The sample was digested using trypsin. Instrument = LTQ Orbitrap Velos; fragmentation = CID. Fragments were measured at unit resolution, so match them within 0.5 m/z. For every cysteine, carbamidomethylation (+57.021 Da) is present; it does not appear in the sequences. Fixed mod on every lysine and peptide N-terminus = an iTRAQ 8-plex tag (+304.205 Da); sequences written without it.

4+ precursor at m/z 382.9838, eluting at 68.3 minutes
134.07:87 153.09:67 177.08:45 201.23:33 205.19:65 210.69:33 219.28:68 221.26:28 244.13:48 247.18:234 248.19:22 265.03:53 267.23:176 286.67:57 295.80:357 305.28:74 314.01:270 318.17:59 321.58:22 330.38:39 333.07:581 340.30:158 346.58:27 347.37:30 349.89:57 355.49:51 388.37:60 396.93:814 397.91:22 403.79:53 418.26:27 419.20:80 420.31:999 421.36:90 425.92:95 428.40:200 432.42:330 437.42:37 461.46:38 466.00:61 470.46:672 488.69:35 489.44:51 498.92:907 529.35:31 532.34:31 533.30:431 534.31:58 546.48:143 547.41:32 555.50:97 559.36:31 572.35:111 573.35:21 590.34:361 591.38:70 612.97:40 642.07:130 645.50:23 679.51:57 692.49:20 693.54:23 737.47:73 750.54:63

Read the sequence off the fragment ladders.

The precursor appears at m/z 382.9838 with charge 4+; its neutral mass is 1527.906 Da.

Beginning at water plus a proton (19.018), read the y ions from the C-terminus:
y1 134.07: +115.05 = D
y2 247.18: +113.11 = L/I
y3 679.51: +432.33 = K(+304.21)
MH+ minus the last y ion: 849.40 = a gap that fits K(+304.21) + L/I, after taking off the terminal +304.21 (order open)

b series, N-terminal residue first, counted from a proton (1.007):
b1 420.31: +419.30 = D with the terminal +304.21
b2 533.30: +112.99 = L/I
b3 590.34: +57.04 = G
b4 737.47: +147.13 = F

b 737.47 plus y 679.51 differs from the neutral mass plus two protons by 112.94 = L/I

For the matched peptide, DIGFIKLD, the calculated mass is 1527.912 Da. Caveat: nothing in these steps tells L from I.

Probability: 99%
Peak identities:
134.07 → y1
247.18 → y2
267.23 → b2^2
295.80 → b3^2
340.30 → y3^2
396.93 → y4^2
420.31 → b1
421.36 → b1 M+1
425.92 → b5^2
470.46 → y5^2
498.92 → y6^2
533.30 → b2
534.31 → b2 M+1
546.48 → y7-H2O^2
555.50 → y7^2
572.35 → b3-H2O
573.35 → b3-H2O M+1
590.34 → b3
591.38 → b3 M+1
642.07 → b6^2
679.51 → y3
737.47 → b4